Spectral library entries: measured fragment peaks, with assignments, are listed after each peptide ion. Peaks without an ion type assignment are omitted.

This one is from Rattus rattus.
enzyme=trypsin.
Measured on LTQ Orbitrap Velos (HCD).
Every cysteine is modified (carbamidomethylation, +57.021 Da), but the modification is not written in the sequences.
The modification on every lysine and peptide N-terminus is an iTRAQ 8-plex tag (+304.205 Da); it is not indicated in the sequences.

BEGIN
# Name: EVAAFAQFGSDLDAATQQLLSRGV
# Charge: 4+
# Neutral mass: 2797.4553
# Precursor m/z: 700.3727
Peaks
#1 101.071 : 0.07 (immonium Q)
#2 112.087 : 0.04 (immonium R-NH3)
#3 191.118 : 0.08 (AF-CO internal)
#4 200.103 : 0.10 (AQ internal)
#5 219.113 : 0.08 (AF internal)
#6 229.117 : 0.03 (DL internal)
#7 242.077 : 0.03 (GSD-H2O internal)
#8 260.088 : 0.03 (GSD internal)
#9 305.211 : 0.03 (cleaved tag)
#10 401.225 : 0.05 (y4-NH3)
#11 434.253 : 0.36 (b1)
#12 505.325 : 0.03 (a2)
#13 514.310 : 0.06 (y5-NH3)
#14 533.320 : 0.34 (b2)
#15 536.812 : 0.03 (y10^2)
#16 563.826 : 0.03 (y11-NH3^2)
#17 572.334 : 0.64 (y11^2)
#18 604.357 : 0.61 (b3)
#19 627.394 : 0.05 (y6-NH3)
#20 629.848 : 0.11 (y12^2)
#21 647.399 : 0.08 (a4)
#22 675.395 : 1.00 (b4)
#23 686.389 : 0.39 (y13^2)
#24 743.901 : 0.08 (y14^2)
#25 755.448 : 0.04 (y7-NH3)
#26 787.416 : 0.09 (y15^2)
#27 794.475 : 0.05 (a5)
#28 806.926 : 0.04 (y16-H2O^2)
#29 807.425 : 0.05 (y16-NH3^2)
#30 815.930 : 0.52 (y16^2)
#31 822.463 : 0.30 (b5)
#32 880.966 : 0.04 (y17-NH3^2)
#33 883.503 : 0.05 (y8-NH3)
#34 889.466 : 0.28 (y17^2)
#35 889.964 : 0.34 (y17^2 iso1)
#36 893.501 : 0.12 (b6)
#37 944.979 : 0.15 (y18-NH3^2)
#38 953.500 : 0.04 (y18^2)
#39 953.993 : 0.08 (y18^2 iso1)
#40 984.558 : 0.08 (y9-NH3)
#41 989.020 : 0.04 (y19^2)
#42 989.511 : 0.07 (y19^2 iso1)
#43 1021.560 : 0.07 (b7)
#44 1055.593 : 0.07 (y10-NH3)
#45 1126.622 : 0.05 (y11-NH3)
#46 1143.653 : 0.03 (y11)
#47 1241.661 : 0.04 (y12-NH3)
#48 1242.666 : 0.04 (y12-NH3 iso1)
END
Probability correct: 0.99